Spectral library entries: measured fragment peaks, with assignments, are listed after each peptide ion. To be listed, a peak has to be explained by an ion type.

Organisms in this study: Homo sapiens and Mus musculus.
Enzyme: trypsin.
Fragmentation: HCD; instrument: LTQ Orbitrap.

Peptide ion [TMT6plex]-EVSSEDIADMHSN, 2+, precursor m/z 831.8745
110.07 999 Imm-H
187.11 48 int VS
225.10 222 int HS
230.17 537 whole tag
241.11 60 int MH-CO
269.11 215 int MH
331.22 146 a1
332.11 39 int SED
339.14 116 y3-H2O
356.14 49 int MHS
357.15 126 y3
359.21 436 b1
384.13 37 int DMH
430.29 98 a2
458.28 221 b2
545.31 187 b3
604.35 41 a4
614.33 51 b4-H2O
632.34 121 b4
733.39 78 a5
761.39 137 b5
858.40 50 b6-H2O
876.41 937 b6
989.50 98 b7
990.50 121 b7 isotope
1060.53 57 b8
1175.56 293 b9
Confidence in the match: 0.99